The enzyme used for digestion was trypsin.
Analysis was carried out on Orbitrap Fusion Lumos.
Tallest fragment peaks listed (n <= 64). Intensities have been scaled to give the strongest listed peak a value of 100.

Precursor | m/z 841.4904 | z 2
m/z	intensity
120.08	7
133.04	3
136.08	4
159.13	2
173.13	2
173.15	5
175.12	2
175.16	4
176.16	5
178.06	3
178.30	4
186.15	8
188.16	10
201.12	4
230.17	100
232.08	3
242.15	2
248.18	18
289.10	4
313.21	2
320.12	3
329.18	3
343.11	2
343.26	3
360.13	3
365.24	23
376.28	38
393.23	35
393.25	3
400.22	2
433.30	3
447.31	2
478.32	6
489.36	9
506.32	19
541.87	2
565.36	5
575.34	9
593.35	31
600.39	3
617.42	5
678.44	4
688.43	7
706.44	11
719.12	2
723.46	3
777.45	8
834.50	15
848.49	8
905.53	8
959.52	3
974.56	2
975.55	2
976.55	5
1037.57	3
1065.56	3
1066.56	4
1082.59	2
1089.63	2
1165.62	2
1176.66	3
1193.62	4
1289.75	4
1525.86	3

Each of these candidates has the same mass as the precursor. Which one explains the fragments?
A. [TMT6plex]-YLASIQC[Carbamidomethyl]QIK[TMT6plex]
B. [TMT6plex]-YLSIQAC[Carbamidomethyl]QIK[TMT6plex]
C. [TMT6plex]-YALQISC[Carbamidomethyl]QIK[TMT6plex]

[TMT6plex]-YLSIQAC[Carbamidomethyl]QIK[TMT6plex] (B). b and y ion matches: 11 for A, 17 for B and 9 for C.

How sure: 99%
Fragment assignments: 133.04: immonium C(cam); 136.08: immonium Y; 173.13: internal-LS-CO; 201.12: internal-LS; 230.17: cleaved tag; 232.08: internal-AC[Carbamidomethyl]; 242.15: internal-IQ; 289.10: internal-C[Carbamidomethyl]Q; 329.18: internal-SIQ; 360.13: internal-QAC[Carbamidomethyl]; 365.24: a1; 376.28: y1; 393.23: b1; 400.22: internal-SIQA; 478.32: a2; 489.36: y2; 506.32: b2; 565.36: a3; 575.34: b3-H2O; 593.35: b3; 600.39: y3-NH3; 617.42: y3; 678.44: a4; 688.43: b4-H2O; 706.44: b4; 777.45: y4; 834.50: b5; 848.49: y5; 905.53: b6; 959.52: y6-NH3; 976.55: y6; 1037.57: a7; 1065.56: b7; 1066.56: b7 M+1; 1089.63: y7; 1165.62: a8; 1176.66: y8; 1193.62: b8; 1289.75: y9